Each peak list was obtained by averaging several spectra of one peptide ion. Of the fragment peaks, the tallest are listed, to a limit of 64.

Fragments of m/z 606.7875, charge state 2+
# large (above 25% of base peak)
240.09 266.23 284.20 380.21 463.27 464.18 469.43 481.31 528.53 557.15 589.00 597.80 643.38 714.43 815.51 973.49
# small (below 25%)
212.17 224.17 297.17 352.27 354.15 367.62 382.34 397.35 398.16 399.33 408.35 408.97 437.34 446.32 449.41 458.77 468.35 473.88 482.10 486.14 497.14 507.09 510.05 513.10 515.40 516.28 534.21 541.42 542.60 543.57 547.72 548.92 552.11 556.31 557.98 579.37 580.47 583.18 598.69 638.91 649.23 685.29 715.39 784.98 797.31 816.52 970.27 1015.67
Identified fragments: 212.17 a2, 240.09 b2, 266.23 y2-H2O, 284.20 y2, 297.17 b3, 380.21 b4-H2O, 397.35 y3, 398.16 b4, 408.35 y7++, 458.77 y8++, 481.31 b5-H2O, 528.53 y4, 597.80 p-H2O++, 643.38 y5, 685.29 b7, 714.43 y6, 715.39 y6 iso1, 815.51 y7, 816.52 y7 iso1, 973.49 y9
What it could be:
- Q[Gln->pyro-Glu]QGTTADMIHK | firm
Formula: C50H81N15O18S; Theoretical neutral mass: 1211.5605 Da; Bond coverage: 8 of 10; From protein: Oxaloacetate tautomerase YcgM (ycgM, P76004); Location: 158-168; Organism: Escherichia coli; Residues whose order the peaks leave open: Q1-Q2, H10-K11

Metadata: Organism of origin: Escherichia coli. Note that fragmentation was by HCD. Fragment masses are of low resolution, good to about 0.5 m/z.